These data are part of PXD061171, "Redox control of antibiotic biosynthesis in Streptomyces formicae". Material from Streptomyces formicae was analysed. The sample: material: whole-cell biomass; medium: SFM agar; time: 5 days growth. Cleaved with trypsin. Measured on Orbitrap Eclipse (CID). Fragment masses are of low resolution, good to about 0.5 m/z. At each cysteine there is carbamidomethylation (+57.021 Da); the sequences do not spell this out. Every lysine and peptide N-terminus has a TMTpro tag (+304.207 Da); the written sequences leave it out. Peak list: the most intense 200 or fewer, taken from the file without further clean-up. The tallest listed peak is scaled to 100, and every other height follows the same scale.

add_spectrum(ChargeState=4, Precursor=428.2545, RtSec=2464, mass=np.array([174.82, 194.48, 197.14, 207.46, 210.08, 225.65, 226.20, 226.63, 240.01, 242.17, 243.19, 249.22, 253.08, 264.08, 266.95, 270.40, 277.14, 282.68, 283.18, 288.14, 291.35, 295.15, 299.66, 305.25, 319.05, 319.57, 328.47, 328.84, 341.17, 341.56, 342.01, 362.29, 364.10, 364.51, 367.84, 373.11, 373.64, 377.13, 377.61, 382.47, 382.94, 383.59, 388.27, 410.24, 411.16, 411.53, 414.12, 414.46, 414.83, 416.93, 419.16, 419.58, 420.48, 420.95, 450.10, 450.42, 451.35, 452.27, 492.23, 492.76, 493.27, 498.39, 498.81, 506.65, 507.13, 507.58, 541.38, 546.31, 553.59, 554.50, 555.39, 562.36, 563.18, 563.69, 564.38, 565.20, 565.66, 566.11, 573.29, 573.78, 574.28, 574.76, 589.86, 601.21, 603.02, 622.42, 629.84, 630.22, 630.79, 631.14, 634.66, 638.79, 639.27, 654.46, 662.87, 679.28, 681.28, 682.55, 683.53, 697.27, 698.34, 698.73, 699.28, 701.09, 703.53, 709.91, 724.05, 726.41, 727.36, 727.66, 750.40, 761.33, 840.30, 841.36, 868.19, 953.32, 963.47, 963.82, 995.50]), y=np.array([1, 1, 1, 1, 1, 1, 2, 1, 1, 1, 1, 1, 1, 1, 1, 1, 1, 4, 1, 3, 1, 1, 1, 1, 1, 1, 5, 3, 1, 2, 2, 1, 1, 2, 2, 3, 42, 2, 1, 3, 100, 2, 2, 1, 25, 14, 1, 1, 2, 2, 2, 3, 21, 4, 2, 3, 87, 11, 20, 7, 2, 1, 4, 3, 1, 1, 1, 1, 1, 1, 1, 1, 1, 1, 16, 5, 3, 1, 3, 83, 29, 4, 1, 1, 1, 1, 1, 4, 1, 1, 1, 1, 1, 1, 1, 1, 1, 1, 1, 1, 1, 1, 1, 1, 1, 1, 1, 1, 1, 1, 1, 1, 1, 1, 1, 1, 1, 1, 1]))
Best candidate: HREQQYLK - strong
Modifications: only the fixed ones; Elemental formula: C64[13C]14H126N18[15N]4O20; Calculated mass: 1708.9870 Da; Share of listed intensity explained: 57%; Bond coverage: 2 of 7; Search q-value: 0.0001
Fragment ions:
mz,ion
282.68,y2^2
382.94,b6^3
451.35,y1
452.27,y1 isotope
492.23,b5^2 or y5^2
564.38,y2
565.20,y2 isotope
573.78,b6^2
630.22,b7^2